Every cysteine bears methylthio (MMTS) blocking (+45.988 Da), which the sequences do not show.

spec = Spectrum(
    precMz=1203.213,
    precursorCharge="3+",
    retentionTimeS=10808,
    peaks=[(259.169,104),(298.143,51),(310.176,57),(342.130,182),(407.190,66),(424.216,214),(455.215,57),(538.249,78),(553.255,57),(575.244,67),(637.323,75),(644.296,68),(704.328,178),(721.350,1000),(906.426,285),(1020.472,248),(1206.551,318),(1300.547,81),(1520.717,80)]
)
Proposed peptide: VSLTCMITDFFPEDITVEWQWNGQPAENYK (confidence 90%)
Formula: C163H235N37O50S3
Intensity explained: 84%
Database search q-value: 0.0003
Measured neutral mass: 3606.617 Da
Stretches of unproven order: V1-Q20, G23-Q24, P25-A26, Y29-K30
Annotated peaks:
  721.350 y6
  1206.551 y10
  906.426 y8
  1020.472 y9
  424.216 y3
  342.130 PED internal
  704.328 y6-NH3
  575.244 PAENY internal
  407.190 y3-NH3
  553.255 y4
  310.176 y2
  455.215 PEDI internal

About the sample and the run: Derived from Homo sapiens. Sample conditions: strain: HEK293T; material: cells (anti-FLAG immunoprecipitate); treatment: empty vector control; time: 48 h after transfection; extract: glycine eluate, trypsin digest. Digestion protease: trypsin. Acquisition: HCD on Q Exactive.